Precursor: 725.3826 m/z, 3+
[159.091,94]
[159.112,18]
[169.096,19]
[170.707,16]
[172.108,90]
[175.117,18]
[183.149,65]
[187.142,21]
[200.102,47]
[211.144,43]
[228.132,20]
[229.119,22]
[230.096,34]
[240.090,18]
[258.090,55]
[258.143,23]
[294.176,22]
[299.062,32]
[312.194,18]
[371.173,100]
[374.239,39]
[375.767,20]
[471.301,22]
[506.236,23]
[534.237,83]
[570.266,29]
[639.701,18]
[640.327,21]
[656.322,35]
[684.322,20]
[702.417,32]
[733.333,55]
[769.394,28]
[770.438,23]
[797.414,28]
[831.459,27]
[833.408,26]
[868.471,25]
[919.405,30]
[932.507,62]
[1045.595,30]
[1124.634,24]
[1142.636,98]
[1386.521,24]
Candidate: [Carbamidomethyl]-AAPC[Carbamidomethyl]IYWLPLTESQIVQK
Reliability: 70%
Precursor neutral mass: 2173.126 Da
Annotation:
159.09 immonium W
169.10 AP internal
172.11 a2
183.15 LP-CO internal
200.10 b2
211.14 LP internal
228.13 VQ internal
230.10 PC[Carbamidomethyl]-CO internal
258.09 PC[Carbamidomethyl] internal
258.14 y2-NH3
371.17 PC[Carbamidomethyl]I internal
374.24 y3
534.24 PC[Carbamidomethyl]IY internal
570.27 b5
656.32 PLTESQ internal
702.42 y6
733.33 b6
831.46 y7
919.41 b7
932.51 y8
1045.60 y9
1124.63 y10-H2O
1142.64 y10

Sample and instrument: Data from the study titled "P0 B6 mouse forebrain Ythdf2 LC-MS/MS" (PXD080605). Sample: Mus musculus. Conditions of this sample: strain: C57BL/6; material: forebrain; time: postnatal day 0; genotype: Mettl14 conditional knockout (Nestin-Cre); treatment: Ythdf2 antibody pull-down; extract: co-immunoprecipitation, in-gel digest. enzyme=trypsin. Recorded with HCD fragmentation (instrument: Q Exactive Plus).